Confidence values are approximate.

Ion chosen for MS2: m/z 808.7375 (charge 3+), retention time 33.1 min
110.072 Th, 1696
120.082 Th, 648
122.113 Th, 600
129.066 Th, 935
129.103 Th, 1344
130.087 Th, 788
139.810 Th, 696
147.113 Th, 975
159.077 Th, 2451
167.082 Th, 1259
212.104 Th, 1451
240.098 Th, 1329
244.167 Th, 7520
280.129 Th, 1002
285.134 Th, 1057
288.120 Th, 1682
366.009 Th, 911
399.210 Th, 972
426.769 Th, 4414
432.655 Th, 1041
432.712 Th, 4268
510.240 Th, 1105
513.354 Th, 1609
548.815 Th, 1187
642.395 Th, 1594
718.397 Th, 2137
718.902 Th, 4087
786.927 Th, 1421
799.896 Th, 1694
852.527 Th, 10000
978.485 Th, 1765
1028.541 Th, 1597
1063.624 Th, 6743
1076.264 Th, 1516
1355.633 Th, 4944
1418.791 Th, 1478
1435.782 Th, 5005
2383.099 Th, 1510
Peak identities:
  147.113 y1
  513.354 y4
  642.395 y5
  852.527 y7
  426.769 y7++
  1063.624 y9
  1435.782 y13
  718.397 y13++
  786.927 y14++
  159.077 b2
  288.120 b3
  129.103 y1-H2O
  130.087 y1-NH3
  212.104 internal-PN
  285.134 internal-FH
  110.072 imm(H)
  120.082 imm(F)
Interpretation: TGEQM[Oxidation]AAFHPSSTPNPLERPIK
Confidence in the match: 0.90
Runners-up: none
Molecular formula: C105H166N30O34S; Calculated monoisotopic mass: 2423.1903 Da; Precursor mass error: +0.1 ppm; Share of listed intensity explained: 52%; Species: Homo sapiens; Order taken from the database: T1-G2, Q4-F8, P10-T13, P14-N15, P16-L17, R19-I21

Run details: The sample originates from Homo sapiens. Ions fragmented via HCD.